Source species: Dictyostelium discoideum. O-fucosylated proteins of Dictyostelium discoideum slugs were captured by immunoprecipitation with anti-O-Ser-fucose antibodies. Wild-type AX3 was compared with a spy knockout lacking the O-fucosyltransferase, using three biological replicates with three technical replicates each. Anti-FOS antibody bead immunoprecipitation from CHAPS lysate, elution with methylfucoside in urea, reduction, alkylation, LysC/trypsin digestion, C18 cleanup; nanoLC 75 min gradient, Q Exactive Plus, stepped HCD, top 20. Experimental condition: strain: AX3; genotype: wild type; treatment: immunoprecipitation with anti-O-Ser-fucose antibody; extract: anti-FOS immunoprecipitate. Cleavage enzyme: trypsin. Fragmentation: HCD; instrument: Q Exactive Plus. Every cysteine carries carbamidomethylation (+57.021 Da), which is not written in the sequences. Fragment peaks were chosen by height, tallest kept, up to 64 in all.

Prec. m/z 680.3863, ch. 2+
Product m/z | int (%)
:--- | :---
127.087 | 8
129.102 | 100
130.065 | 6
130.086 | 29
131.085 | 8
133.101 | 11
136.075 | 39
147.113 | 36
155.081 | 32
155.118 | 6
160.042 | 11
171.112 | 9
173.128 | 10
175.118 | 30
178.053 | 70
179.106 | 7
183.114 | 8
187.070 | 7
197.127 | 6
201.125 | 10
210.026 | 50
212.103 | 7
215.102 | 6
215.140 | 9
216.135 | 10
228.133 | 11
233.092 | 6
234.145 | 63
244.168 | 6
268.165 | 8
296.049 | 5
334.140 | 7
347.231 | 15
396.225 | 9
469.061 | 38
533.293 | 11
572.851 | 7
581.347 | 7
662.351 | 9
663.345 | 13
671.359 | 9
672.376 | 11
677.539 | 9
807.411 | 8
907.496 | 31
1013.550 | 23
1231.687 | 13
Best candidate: KGPGLGAVFGELSK
Confidence: 0.99
Modified residues: none
Monoisotopic mass: 1358.7558 Da
Precursor error: +1.7 ppm
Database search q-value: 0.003
From protein: Adenylyl cyclase-associated protein (cap, P54654)
Species: Dictyostelium discoideum
Order not fixed by the main ion series: G2-L5, G6-A7, V8-F9, G10-E11
Labelled peaks:
mz,ion
129.102,y1-H2O
234.145,y2
147.113,y1
907.496,y9
130.086,y1-NH3
1013.550,b11
347.231,y3
663.345,y6-NH3
1231.687,y13
533.293,y5
216.135,y2-H2O
396.225,internal-PGLGA
662.351,y6-H2O
334.140,internal-FGE
581.347,b7
212.103,internal-GPG